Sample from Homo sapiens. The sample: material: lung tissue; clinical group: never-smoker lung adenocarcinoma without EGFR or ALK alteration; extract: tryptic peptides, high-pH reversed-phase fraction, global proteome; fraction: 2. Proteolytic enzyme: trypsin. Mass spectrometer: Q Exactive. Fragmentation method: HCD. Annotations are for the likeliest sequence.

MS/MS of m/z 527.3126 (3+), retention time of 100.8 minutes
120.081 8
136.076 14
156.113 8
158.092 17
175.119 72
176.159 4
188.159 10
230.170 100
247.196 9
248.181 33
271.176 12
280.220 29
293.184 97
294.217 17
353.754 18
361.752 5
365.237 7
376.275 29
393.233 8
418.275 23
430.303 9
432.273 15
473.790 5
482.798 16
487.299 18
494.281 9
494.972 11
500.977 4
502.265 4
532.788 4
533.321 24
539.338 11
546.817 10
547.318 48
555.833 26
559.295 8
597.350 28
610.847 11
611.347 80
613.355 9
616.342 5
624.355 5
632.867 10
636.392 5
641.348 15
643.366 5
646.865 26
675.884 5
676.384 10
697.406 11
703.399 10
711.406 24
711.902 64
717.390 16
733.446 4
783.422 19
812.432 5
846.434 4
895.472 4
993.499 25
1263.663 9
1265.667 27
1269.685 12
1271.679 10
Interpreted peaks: 175.119 [y1], 487.299 [y4], 616.342 [y5], 717.390 [y6], 846.434 [y7], 993.499 [y8], 294.217 [b1 2+], 432.273 [b3 2+], 482.798 [b4 2+], 547.318 [b5 2+], 611.347 [b6 2+], 646.865 [b7 2+], 158.092 [y1-NH3], 271.176 [y2-NH3], 473.790 [b4-H2O 2+], 120.081 [immonium F], 230.170 [cleaved tag]
Top hit: [TMT6plex]-K[TMT6plex]FETEQALR [0.99]
Modifications: a TMT 6/10/11-plex tag on the N-terminus and a TMT 6/10/11-plex tag on K1 | Molecular formula: C65[13C]8H120N16[15N]2O20 | Share of listed intensity explained: 40% | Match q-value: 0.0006 | Measured neutral mass: 1578.916 Da | Specificity: one end was not made by the enzyme